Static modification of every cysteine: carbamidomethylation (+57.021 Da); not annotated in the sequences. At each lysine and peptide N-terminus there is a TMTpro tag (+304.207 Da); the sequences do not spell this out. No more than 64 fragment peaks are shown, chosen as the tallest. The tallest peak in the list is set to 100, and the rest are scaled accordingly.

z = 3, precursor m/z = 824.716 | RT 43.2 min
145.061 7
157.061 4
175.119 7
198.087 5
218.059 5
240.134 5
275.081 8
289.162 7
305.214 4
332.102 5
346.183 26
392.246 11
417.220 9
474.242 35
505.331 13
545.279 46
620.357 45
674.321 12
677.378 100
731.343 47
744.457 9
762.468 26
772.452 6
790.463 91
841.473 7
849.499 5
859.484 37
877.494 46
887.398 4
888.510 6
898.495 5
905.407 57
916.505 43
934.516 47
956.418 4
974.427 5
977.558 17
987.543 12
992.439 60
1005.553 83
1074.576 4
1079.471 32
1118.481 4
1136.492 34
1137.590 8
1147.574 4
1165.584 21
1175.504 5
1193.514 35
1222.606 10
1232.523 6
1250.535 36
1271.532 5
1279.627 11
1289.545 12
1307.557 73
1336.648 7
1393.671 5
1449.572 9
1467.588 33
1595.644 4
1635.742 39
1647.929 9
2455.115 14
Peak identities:
175.119: y1 +R
289.162: y3 +GG
346.183: y4 +G
417.220: y5 +A
474.242: y6 +G
545.279: y7 +A
674.321: y8 +E
731.343: y9 +G
905.407: y11 +SS
992.439: y12 +S
1079.471: y13 +S
1136.492: y14 +G
1193.514: y15 +G
1250.535: y16 +G
1307.557: y17 +G
1467.588: y18 +C
1595.644: y20 +GA
392.246: b1 +S
505.331: b2 +L
620.357: b3 +D
677.378: b4 +G
790.463: b5 +L
877.494: b6 +S
934.516: b7 +G
1005.553: b8 +A
1165.584: b9 +C
1222.606: b10 +G
1279.627: b11 +G
1336.648: b12 +G
1393.671: b13 +G
887.398: y11-18
974.427: y12-18
1118.481: y14-18
1175.504: y15-18
1232.523: y16-18
1289.545: y17-18
1449.572: y18-18
772.452: b5-18
859.484: b6-18
916.505: b7-18
987.543: b8-18
1147.574: b9-18
762.468: a5
849.499: a6
977.558: a8
1137.590: a9
145.061: internal-SG
218.059: internal-CG
275.081: internal-CGG
332.102: internal-CGGG
305.214: whole tag
Best candidate: SLDGLSGACGGGGSSSSGEAGAGGGR (prob. 99%)
Chemical formula: C89[13C]7H159N31[15N]2O41S
Share of listed intensity explained: 92%
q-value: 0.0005
Source protein: BLOC-1-related complex subunit 6 (Borcs6, Q66H43)
Species: Rattus norvegicus
Measured neutral mass: 2471.126 Da
Residues whose order the peaks leave open: none

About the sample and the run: Species of origin: Rattus norvegicus. Conditions of this sample: material: hippocampus; time: aged (70 weeks old at start); tmt mix: ethanol gavage and water gavage rats; fraction: 19. Enzymatic digestion was performed using trypsin. Instrument for these spectra: Q Exactive HF.